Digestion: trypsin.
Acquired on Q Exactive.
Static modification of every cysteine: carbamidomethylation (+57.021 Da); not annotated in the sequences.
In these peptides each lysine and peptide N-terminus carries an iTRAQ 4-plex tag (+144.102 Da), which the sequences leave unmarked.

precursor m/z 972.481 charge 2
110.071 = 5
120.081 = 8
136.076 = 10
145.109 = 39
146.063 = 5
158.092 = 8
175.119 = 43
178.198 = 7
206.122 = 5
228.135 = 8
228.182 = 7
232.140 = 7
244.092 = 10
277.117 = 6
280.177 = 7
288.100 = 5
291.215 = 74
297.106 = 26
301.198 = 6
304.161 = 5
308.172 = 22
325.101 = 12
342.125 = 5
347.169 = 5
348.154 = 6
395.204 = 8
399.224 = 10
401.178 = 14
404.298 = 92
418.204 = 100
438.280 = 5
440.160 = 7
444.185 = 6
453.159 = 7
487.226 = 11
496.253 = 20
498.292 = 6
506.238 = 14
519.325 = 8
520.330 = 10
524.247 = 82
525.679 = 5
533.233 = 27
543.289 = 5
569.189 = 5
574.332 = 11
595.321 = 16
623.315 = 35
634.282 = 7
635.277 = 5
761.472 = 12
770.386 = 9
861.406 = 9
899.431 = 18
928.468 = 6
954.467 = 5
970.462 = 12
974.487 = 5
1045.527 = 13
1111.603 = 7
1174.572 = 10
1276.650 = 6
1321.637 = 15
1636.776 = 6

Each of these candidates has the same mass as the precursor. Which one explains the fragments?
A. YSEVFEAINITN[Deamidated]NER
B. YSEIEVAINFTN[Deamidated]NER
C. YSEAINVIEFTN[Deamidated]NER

Option A: YSEVFEAINITN[Deamidated]NER.

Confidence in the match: firm, 99%
Peak identities: 175.119 y1; 304.161 y2; 418.204 y3; 533.233 y4; 634.282 y5; 861.406 y7; 974.487 y8; 1045.527 y9; 1174.572 y10; 1321.637 y11; 1636.776 y14; 308.172 b1; 395.204 b2; 524.247 b3; 623.315 b4; 770.386 b5; 899.431 b6; 970.462 b7; 158.092 y1-NH3; 401.178 y3-NH3; 506.238 b3-H2O; 280.177 a1; 496.253 a3; 595.321 a4; 228.135 internal IN; 244.092 internal NE; 277.117 internal FE; 348.154 internal FEA; 120.081 immonium F; 136.076 immonium Y; 145.109 whole tag